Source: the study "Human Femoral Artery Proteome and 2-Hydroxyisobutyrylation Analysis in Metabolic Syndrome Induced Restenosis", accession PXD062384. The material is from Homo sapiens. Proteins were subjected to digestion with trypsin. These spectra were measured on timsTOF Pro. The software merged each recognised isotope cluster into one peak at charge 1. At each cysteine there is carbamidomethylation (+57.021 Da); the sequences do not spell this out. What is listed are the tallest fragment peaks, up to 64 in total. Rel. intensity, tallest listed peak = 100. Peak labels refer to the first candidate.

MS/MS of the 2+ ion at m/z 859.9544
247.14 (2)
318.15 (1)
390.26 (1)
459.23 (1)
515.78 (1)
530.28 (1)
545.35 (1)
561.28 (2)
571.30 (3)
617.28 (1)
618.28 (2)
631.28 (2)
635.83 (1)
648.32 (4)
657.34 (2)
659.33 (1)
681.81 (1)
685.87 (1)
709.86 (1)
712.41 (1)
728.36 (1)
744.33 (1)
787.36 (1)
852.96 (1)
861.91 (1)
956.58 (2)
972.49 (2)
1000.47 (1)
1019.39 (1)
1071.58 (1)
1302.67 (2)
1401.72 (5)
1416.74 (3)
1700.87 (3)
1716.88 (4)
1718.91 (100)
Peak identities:
y5+: 561.28
y6+ +S: 648.32
y12+: 1302.67
y13+ +V: 1401.72
b2+ +VF: 247.14
b9+: 956.58
b10+ +D: 1071.58
b13+ +SEE: 1416.74
b7-NH3+: 712.41
b11-NH3++: 571.30
b12-NH3++: 635.83
p+: 1718.91
Plausible peptides:
1. VFAVGVRNIDSEEVGK (probable, 90%)
Modified residues: none
Elemental formula: C75H123N21O25
Precursor mass error: -3.3 ppm
From protein: Collagen alpha-3(VI) chain (COL6A3, P12111)
Residues: 1773-1788
Observed mass: 1717.894 Da
Stretches of unproven order: V1-F2, G5-I9, V14-K16